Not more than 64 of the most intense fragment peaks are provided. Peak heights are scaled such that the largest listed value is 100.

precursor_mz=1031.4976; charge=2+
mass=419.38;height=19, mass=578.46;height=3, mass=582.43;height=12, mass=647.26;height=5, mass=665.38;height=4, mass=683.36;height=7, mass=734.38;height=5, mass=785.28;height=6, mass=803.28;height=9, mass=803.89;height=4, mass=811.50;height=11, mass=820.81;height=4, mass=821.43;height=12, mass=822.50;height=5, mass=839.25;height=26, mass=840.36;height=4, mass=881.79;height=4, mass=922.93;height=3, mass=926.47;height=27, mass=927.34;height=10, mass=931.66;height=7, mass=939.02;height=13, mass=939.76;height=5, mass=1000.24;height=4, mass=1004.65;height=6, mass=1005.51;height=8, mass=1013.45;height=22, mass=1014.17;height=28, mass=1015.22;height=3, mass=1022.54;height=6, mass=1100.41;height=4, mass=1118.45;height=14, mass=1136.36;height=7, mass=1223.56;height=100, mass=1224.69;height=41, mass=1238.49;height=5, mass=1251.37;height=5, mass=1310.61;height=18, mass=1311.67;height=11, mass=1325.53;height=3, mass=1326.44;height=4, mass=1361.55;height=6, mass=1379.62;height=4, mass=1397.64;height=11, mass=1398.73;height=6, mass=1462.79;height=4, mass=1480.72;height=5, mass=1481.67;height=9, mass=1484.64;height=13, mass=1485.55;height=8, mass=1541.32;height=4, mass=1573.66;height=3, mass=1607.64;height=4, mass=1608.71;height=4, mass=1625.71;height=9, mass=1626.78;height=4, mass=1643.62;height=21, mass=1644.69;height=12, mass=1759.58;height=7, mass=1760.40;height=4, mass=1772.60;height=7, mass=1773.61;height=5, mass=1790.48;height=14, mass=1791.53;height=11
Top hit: SIVDYSSSPSIDQTYFPR - 99%
PTMs: none
Precursor mass error: +5.6 ppm
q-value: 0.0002
Measured neutral mass: 2060.981 Da
Residues the ladder does not order: S1-I2, D4-Y5, P9-I11, F16-R18
Ion assignments: y10 = 1223.56, y10+i = 1224.69, y7 = 926.47, b8 = 839.25, b15 = 1643.62, y3 = 419.38, y11 = 1310.61, b11-18 = 1118.45, y13 = 1484.64, b8-18 = 821.43, b15+i = 1644.69, y4 = 582.43, y6 = 811.50, y12 = 1397.64, y11+i = 1311.67, y7+i = 927.34, b15-18 = 1625.71, y13+i = 1485.55, b10-18 = 1005.51, y5 = 683.36, b11 = 1136.36, y16(2+) = 931.66, b13-18 = 1361.55, y12+i = 1398.73, b8-18+i = 822.50, b12 = 1251.37, b7-18 = 734.38, b14 = 1480.72, b6-18 = 647.26, b8+i = 840.36, b14-18 = 1462.79, y15(2+) = 881.79, b5 = 578.46

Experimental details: Species in the dataset: Bathymodiolus thermophilus and Bathymodiolus azoricus. Experimental condition: material: gill tissue. The protease used was trypsin. Expect fragment mass errors of up to 0.5 m/z.